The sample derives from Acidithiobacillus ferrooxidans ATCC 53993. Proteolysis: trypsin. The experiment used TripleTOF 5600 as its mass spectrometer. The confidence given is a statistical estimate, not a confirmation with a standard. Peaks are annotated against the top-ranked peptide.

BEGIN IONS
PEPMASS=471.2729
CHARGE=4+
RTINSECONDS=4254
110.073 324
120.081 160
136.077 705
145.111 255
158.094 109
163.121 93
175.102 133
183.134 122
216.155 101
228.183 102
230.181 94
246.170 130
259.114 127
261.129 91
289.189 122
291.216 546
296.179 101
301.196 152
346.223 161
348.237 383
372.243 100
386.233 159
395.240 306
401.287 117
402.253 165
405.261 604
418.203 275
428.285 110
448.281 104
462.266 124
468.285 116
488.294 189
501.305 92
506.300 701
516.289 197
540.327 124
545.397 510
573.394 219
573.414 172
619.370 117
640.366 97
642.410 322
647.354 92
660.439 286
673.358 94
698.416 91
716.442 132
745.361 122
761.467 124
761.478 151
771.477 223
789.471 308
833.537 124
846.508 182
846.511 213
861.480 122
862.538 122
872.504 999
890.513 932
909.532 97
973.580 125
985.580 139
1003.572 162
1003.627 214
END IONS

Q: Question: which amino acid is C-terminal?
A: Lysine, symbol K.

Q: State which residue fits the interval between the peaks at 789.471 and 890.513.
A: Difference 101.042, in line with threonine (T) (residue mass 101.048).

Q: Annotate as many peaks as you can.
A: [(291.22, "y1"), (348.24, "y2"), (405.26, "y3"), (506.30, "y4"), (716.44, "y6"), (573.39, "b3"), (660.44, "b4"), (789.47, "b5"), (395.24, "b5++"), (890.51, "b6"), (488.29, "y4-H2O"), (301.20, "y5-H2O++"), (861.48, "y7-H2O"), (642.41, "b4-H2O"), (386.23, "b5-H2O++"), (872.50, "b6-H2O"), (985.58, "b7-H2O"), (545.40, "a3"), (761.48, "a5"), (136.08, "immonium Y"), (145.11, "tag ion")]

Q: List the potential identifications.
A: [iTRAQ4plex]-K[iTRAQ4plex]GVSETIYPLTGGK[iTRAQ4plex]
Confidence: secure, 99%

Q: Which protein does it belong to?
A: Peroxiredoxin (DN052_08915, A0A2W1K1Q6), residues 54 to 67.

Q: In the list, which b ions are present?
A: b3, b4, b5 and b6.